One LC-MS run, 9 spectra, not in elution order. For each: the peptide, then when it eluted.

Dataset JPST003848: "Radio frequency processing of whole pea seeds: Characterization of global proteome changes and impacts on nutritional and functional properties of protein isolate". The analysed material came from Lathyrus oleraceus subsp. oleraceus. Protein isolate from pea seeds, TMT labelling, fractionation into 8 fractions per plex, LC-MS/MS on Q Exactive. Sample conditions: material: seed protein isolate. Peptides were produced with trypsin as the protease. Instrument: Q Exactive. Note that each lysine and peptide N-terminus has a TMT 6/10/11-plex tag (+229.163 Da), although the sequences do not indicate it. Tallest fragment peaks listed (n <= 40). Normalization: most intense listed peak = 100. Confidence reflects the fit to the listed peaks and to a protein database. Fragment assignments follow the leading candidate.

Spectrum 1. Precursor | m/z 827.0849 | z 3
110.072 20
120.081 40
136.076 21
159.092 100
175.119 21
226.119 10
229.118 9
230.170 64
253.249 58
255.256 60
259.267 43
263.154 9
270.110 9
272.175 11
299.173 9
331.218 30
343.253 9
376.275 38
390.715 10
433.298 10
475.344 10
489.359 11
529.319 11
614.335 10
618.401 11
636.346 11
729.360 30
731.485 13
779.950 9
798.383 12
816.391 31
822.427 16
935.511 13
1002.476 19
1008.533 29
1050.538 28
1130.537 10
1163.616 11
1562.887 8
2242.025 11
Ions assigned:
175.12	y1
636.35	y5
822.43	y6
935.51	y7
1050.54	y8
1163.62	y9
331.22	b1
614.34	b4
729.36	b5
816.39	b6
1002.48	b7
1130.54	b8
798.38	b6-H2O
229.12	internal ID
299.17	internal NAL
136.08	Y immonium
159.09	W immonium
230.17	whole tag
Peptide candidates:
- TPGEDSWQWIDLWNALYR, 99%
Retention time: 96.2 min

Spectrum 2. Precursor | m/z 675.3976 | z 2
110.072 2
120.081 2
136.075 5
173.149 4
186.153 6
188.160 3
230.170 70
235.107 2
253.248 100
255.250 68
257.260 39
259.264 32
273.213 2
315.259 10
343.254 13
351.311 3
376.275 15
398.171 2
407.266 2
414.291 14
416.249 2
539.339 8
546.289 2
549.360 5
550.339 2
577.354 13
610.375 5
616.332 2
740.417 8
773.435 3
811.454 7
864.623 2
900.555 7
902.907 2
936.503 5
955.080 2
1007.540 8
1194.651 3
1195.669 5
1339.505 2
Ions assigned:
376.28	y1
539.34	y2
610.38	y3
773.44	y4
936.50	y5
1007.54	y6
343.25	b1
414.29	b2
577.35	b3
740.42	b4
811.45	b5
315.26	a1
549.36	a3
398.17	internal AYY
136.08	Y immonium
230.17	whole tag
Peptide candidates:
- IAYYAYK, 99%
Retention time: 50.5 min

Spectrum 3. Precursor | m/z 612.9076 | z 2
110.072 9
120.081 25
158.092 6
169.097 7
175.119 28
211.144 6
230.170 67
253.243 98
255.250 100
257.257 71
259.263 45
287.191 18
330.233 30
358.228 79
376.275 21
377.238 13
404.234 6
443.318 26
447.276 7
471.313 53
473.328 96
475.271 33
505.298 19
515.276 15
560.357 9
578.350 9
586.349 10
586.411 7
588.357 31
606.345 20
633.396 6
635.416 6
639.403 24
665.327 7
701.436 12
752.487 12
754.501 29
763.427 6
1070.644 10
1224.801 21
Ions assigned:
376.28	y1
473.33	y2
586.41	y3
754.50	y5
287.19	b1
358.23	b2
471.31	b3
639.40	b5
752.49	b6
330.23	a2
443.32	a3
1224.80	prec
230.17	whole tag
Peptide candidates:
- GAIPALPK, 99%
Retention time: 51.6 min

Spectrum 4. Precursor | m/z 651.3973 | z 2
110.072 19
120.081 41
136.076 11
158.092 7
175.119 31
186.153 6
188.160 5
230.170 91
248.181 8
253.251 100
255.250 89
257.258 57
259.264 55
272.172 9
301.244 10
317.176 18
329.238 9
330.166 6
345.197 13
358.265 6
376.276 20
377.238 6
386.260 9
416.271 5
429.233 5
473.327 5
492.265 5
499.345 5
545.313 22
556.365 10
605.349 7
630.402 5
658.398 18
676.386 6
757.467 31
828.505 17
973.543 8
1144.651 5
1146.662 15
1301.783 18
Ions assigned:
175.12	y1
973.54	y8
329.24	b1
416.27	b2
545.31	b3
658.40	b4
757.47	b5
828.51	b6
158.09	y1-NH3
301.24	a1
630.40	a4
1301.78	prec
230.17	whole tag
Peptide candidates:
- VSEIVAIWR, 99%
Retention time: 68.0 min

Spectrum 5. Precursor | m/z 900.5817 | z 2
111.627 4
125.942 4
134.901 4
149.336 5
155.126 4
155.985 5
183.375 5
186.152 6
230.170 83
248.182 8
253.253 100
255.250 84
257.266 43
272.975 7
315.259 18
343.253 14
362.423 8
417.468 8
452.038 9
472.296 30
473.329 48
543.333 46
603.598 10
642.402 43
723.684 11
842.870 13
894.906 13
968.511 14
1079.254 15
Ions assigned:
473.33	y2
343.25	b1
472.30	b2
543.33	b3
642.40	b4
315.26	a1
230.17	whole tag
Peptide candidates:
- IEAVVQTKPK, 99%
Retention time: 46.6 min

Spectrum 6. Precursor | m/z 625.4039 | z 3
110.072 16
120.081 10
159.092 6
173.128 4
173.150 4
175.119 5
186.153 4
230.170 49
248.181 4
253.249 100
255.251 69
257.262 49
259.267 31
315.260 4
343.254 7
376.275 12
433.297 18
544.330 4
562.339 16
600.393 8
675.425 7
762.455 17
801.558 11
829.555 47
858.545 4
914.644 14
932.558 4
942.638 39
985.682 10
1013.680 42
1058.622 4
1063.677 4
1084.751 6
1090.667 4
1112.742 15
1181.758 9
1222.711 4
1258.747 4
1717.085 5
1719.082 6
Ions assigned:
376.28	y1
433.30	y2
562.34	y3
675.43	y4
762.46	y5
932.56	y7
343.25	b1
829.56	b3
942.64	b4
1013.68	b5
1112.74	b6
600.39	b7^2
544.33	y3-H2O
1181.76	b7-H2O
315.26	a1
801.56	a3
914.64	a4
985.68	a5
1084.75	a6
230.17	whole tag
Peptide candidates:
- IKELAVSIEGK, 99%
Retention time: 60.0 min

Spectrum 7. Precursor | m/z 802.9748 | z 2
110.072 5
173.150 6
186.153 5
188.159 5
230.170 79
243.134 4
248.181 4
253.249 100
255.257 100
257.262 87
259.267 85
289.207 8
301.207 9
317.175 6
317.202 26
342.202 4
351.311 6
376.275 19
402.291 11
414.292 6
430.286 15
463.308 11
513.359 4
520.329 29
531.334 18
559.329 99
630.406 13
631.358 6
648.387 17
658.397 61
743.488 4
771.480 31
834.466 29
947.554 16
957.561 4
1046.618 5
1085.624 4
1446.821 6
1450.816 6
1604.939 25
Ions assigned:
376.28	y1
463.31	y2
520.33	y3
648.39	y4
834.47	y5
947.55	y6
1046.62	y7
317.20	b1
430.29	b2
559.33	b3
658.40	b4
771.48	b5
957.56	b6
1085.62	b7
631.36	y4-NH3
289.21	a1
402.29	a2
531.33	a3
630.41	a4
743.49	a5
1604.94	prec
243.13	internal LE
342.20	internal LEV
230.17	whole tag
Peptide candidates:
- SLEVIWQGSK, 99%
Retention time: 61.7 min

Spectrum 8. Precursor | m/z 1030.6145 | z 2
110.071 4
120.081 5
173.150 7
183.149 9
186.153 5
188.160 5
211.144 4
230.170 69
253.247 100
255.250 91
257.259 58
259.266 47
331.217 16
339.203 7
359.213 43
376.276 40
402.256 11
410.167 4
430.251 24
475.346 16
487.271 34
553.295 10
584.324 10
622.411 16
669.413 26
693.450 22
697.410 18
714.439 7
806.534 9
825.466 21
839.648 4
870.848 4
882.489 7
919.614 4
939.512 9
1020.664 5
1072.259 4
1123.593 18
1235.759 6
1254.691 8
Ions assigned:
376.28	y1
475.35	y2
622.41	y3
693.45	y4
806.53	y5
919.61	y6
1020.66	y7
1235.76	y10
359.21	b1
430.25	b2
487.27	b3
584.32	b4
697.41	b5
825.47	b6
882.49	b7
939.51	b8
1254.69	b11
1123.59	b10-H2O
331.22	a1
402.26	a2
669.41	a5
183.15	internal PI-CO
211.14	internal PI
339.20	internal PIQ
120.08	F immonium
230.17	whole tag
Peptide candidates:
- EAGPIQGGTTIIAFVK, 99%
Retention time: 72.6 min

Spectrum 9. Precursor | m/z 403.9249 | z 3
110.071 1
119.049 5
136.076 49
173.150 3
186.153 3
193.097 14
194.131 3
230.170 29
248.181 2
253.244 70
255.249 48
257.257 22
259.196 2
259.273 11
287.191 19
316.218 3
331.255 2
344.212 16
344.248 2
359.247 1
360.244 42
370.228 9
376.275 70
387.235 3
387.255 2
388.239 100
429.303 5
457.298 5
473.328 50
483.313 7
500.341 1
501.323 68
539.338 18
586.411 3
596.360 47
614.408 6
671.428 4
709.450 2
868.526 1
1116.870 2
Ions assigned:
376.28	y1
539.34	y2
596.36	y3
709.45	y4
287.19	b1
388.24	b2
501.32	b3
614.41	b4
671.43	b5
359.25	y1-NH3
370.23	b2-H2O
483.31	b3-H2O
259.20	a1
360.24	a2
473.33	a3
586.41	a4
136.08	Y immonium
230.17	whole tag
Peptide candidates:
- GTILGYK, 99%
Retention time: 47.8 min